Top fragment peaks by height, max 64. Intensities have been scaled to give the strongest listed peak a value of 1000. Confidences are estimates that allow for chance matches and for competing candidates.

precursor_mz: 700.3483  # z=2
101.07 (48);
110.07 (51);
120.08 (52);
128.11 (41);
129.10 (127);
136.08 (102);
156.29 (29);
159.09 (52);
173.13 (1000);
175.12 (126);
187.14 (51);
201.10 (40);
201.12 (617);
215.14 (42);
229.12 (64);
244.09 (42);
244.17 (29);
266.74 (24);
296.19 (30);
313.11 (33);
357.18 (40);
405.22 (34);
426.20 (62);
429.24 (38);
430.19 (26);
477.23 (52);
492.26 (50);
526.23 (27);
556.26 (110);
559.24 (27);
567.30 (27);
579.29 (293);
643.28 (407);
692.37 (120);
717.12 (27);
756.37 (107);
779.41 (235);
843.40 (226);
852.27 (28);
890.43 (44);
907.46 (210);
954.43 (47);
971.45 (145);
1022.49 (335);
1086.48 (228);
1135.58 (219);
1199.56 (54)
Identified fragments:
- 175.12: y1 +R
- 556.26: y4 +SFM(+15.99)
- 643.28: y5 +S
- 756.37: y6 +I
- 843.40: y7 +S
- 971.45: y8 +Q
- 1086.48: y9 +D
- 1199.56: y10 +L
- 201.12: b2 +SI
- 429.24: b4 +LD
- 405.22: y3-CH4SO
- 492.26: y4-CH4SO
- 579.29: y5-CH4SO
- 692.37: y6-CH4SO
- 779.41: y7-CH4SO
- 907.46: y8-CH4SO
- 954.43: y8-NH3
- 477.23: y8-H2O++
- 1022.49: y9-CH4SO
- 296.19: b3-H2O
- 173.13: a2
- 229.12: int(LD)
- 244.09: int(DQ)
- 357.18: int(LDQ)
- 101.07: Imm-Q
- 120.08: Imm-F
Likeliest peptide: SILDQSISSFM(+15.99)R (confidence 99%)
Calculated monoisotopic mass: 1398.6813 Da
Intensity explained: 81%
Bond coverage: 8 of 11
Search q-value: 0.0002
From protein: Sulfotransferase 1C2 (SULT1C2, O00338)
Residues: 247-258
Species: Homo sapiens

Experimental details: The analysed material came from Homo sapiens. Enzyme used for proteolysis: trypsin. The instrument used was Q Exactive HF.